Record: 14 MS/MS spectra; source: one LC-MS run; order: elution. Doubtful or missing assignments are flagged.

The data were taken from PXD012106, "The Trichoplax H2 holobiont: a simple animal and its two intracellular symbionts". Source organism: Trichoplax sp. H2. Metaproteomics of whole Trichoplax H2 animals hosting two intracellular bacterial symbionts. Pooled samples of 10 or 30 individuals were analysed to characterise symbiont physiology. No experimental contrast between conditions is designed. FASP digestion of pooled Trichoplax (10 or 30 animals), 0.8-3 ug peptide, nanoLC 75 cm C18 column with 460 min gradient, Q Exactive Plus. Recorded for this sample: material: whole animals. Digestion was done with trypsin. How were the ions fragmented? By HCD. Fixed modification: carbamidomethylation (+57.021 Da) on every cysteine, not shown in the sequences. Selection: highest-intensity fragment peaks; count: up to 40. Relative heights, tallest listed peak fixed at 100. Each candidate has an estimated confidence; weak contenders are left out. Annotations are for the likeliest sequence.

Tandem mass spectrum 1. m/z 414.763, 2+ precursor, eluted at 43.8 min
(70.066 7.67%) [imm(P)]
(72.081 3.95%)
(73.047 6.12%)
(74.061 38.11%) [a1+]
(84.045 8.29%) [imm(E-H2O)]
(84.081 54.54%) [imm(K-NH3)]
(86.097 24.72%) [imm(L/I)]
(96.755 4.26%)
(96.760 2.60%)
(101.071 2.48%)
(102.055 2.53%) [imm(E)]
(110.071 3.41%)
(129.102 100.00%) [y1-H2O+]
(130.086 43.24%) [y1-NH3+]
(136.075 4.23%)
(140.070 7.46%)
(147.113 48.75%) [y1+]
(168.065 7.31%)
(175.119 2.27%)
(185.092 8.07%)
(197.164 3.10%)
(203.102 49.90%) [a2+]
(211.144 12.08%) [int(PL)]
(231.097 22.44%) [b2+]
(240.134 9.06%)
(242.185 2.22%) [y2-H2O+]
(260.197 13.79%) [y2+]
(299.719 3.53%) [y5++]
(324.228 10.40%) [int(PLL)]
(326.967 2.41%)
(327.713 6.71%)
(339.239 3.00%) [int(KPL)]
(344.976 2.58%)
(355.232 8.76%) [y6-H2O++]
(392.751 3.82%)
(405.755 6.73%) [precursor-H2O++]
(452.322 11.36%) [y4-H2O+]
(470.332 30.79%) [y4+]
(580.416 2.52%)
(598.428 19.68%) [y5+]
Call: TEKPLLK (0.60); something unlisted (0.40)

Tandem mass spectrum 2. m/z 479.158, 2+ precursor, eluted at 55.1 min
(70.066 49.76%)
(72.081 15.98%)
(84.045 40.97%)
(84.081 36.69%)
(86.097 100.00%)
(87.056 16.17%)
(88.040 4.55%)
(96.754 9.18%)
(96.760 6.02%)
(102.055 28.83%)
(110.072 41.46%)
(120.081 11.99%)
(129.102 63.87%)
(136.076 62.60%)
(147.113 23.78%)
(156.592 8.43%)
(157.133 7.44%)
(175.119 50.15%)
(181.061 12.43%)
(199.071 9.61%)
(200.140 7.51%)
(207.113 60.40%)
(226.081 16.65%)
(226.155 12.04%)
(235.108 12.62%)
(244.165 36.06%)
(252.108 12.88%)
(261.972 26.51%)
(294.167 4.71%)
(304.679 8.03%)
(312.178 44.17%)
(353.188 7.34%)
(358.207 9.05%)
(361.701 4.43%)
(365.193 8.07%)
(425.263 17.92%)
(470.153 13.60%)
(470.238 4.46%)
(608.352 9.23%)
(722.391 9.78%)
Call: no reliable match

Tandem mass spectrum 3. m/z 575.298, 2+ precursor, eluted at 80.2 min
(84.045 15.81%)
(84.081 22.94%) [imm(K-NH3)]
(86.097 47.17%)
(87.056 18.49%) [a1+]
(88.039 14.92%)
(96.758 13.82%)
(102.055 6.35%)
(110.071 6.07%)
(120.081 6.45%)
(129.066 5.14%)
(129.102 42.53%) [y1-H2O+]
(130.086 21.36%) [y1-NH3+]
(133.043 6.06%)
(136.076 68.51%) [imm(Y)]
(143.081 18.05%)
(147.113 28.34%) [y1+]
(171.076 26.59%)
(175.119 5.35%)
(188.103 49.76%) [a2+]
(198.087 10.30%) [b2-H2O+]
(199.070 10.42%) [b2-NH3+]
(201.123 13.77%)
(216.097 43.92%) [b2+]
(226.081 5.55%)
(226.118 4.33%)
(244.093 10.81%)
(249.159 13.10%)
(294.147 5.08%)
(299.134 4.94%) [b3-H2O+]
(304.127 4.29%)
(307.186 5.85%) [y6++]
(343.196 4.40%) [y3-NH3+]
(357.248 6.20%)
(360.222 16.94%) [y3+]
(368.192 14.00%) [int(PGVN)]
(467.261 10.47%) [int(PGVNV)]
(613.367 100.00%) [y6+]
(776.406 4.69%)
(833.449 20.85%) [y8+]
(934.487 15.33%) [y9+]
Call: NTTGYPGVNVK (0.90)
Molecular formula: C50H80N14O17
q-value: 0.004

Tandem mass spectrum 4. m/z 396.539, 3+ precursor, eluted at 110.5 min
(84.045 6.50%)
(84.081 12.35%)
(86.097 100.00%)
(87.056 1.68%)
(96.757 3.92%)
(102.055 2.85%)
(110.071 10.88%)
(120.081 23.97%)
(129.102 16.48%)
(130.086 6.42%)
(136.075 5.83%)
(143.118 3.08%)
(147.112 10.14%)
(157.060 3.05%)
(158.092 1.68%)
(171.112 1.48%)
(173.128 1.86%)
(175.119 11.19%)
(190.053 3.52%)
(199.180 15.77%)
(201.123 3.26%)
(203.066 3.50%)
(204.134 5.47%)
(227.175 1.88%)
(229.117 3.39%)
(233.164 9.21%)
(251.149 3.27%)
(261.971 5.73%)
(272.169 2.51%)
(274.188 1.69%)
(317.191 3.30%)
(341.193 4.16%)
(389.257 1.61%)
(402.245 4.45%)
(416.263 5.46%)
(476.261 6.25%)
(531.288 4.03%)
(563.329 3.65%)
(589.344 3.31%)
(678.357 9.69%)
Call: none found

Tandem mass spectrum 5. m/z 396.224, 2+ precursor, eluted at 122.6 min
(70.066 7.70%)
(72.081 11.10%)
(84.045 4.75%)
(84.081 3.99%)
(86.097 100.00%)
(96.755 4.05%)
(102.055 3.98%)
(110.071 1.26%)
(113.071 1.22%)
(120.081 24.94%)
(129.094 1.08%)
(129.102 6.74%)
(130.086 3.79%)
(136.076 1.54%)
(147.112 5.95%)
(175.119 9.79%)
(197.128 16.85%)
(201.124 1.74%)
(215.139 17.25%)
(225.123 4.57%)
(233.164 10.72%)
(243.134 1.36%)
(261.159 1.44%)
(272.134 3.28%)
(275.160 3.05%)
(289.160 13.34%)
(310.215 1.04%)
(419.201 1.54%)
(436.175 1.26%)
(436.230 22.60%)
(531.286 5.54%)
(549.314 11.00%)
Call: no reliable match

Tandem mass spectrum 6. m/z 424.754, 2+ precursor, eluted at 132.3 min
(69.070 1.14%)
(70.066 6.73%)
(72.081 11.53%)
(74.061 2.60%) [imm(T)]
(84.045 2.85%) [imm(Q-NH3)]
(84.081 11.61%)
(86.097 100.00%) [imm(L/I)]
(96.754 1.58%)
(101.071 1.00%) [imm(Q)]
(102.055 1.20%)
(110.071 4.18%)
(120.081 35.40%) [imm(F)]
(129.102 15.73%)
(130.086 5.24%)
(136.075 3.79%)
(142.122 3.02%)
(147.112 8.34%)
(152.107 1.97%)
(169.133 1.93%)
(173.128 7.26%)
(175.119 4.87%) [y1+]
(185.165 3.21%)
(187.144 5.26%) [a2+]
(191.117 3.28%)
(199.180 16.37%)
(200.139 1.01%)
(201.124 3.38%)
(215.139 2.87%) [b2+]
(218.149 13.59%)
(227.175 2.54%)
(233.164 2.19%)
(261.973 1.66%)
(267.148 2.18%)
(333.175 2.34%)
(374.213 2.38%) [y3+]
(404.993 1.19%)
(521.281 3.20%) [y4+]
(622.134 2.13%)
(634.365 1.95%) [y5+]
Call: LTIFQAR (0.40); something unlisted (0.60)

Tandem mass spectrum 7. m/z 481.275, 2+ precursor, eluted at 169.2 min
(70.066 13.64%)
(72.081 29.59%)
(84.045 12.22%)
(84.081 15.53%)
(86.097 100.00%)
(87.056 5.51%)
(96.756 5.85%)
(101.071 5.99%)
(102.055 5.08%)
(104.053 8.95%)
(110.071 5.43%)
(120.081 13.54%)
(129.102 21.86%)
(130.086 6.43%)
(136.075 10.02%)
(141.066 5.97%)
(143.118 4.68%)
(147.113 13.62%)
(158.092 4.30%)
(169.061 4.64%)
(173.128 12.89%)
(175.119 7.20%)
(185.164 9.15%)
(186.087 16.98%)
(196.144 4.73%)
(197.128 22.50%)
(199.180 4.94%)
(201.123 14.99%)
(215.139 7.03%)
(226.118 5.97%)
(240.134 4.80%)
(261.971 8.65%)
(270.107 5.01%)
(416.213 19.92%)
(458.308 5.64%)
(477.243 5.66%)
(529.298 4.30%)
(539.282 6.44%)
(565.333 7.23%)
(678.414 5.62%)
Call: unassigned

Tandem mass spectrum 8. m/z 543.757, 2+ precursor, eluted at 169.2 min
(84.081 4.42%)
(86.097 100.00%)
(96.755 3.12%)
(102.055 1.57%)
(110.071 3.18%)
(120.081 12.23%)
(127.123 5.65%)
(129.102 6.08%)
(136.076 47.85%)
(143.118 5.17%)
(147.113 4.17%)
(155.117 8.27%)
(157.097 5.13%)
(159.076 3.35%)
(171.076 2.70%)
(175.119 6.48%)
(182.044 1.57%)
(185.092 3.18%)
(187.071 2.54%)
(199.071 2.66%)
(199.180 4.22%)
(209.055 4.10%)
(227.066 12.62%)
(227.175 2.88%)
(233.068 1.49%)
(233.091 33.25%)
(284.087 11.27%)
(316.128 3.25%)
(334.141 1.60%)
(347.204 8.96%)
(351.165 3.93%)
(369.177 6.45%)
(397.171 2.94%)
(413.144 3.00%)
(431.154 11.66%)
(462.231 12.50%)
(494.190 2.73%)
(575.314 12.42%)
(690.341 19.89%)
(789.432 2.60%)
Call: no peptide assigned

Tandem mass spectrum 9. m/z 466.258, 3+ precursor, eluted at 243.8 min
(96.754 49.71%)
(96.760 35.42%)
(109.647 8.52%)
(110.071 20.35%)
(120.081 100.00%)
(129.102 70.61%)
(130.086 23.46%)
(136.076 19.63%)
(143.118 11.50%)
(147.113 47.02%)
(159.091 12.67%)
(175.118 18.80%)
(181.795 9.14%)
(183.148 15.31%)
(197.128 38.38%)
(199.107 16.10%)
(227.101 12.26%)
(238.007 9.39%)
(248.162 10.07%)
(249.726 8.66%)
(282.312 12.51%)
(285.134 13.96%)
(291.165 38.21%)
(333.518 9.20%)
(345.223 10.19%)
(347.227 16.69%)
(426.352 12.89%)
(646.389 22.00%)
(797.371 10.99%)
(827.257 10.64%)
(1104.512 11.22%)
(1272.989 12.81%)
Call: no reliable match

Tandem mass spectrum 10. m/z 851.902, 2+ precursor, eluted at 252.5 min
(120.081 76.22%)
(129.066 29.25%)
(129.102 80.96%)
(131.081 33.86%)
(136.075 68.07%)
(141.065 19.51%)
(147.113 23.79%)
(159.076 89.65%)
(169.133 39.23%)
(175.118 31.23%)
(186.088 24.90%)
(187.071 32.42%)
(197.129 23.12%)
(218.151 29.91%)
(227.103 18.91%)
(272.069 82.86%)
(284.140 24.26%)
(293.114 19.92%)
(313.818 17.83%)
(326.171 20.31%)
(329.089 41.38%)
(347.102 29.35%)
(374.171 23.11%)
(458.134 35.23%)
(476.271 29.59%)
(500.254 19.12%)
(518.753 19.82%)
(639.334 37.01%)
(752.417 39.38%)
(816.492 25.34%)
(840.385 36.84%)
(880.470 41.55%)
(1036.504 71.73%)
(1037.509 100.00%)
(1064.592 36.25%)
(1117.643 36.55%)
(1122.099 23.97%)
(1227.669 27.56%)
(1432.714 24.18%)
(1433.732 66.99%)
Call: unassigned

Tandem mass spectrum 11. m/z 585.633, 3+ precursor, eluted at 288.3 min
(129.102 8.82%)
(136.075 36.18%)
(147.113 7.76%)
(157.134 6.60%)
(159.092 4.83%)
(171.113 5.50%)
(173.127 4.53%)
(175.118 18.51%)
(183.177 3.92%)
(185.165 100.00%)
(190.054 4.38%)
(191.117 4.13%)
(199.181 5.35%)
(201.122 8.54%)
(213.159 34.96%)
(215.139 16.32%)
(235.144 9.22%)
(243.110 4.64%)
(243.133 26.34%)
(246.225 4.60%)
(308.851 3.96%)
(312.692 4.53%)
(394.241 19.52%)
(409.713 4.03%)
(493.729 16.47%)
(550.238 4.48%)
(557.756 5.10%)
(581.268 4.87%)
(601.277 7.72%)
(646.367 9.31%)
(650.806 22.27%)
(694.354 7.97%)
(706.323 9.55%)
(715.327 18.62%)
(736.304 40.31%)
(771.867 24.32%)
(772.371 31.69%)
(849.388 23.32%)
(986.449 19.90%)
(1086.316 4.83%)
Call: no peptide assigned

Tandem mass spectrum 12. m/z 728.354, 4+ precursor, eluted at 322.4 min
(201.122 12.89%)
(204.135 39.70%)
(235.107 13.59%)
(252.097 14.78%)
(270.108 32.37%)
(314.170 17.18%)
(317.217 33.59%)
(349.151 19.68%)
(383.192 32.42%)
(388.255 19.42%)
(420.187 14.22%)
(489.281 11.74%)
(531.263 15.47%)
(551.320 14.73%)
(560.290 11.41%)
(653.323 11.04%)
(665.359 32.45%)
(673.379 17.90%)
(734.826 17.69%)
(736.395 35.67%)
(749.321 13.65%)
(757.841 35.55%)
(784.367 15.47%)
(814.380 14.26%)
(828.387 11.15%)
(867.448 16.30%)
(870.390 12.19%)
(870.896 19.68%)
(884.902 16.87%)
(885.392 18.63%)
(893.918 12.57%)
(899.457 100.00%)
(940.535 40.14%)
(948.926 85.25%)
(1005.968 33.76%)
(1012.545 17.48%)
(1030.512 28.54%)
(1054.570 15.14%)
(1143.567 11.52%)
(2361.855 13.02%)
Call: not identified

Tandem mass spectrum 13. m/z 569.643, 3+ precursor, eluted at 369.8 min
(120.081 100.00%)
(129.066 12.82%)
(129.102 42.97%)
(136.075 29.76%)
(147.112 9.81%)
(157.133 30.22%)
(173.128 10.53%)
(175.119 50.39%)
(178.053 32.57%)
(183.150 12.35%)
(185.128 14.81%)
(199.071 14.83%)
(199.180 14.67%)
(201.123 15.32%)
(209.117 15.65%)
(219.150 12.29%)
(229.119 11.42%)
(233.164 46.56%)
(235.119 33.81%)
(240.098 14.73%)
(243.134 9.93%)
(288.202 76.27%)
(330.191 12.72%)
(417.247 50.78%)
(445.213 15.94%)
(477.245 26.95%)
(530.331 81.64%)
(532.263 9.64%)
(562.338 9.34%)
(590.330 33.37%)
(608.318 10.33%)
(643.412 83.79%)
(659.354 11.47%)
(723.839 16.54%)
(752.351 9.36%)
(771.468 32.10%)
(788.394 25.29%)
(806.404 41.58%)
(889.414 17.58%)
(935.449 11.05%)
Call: no confident match

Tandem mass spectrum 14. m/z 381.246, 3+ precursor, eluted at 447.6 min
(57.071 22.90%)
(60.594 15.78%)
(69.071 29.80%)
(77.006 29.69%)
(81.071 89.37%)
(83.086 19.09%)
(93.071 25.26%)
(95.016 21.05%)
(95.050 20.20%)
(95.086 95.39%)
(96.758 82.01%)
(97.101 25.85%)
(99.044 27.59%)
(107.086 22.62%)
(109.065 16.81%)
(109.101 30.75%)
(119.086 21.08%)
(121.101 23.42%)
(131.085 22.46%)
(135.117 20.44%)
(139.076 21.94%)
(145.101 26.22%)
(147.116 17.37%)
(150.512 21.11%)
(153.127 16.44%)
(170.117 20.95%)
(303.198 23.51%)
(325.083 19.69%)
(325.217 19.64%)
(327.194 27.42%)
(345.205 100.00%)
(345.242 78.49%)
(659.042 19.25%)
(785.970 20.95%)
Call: no reliable match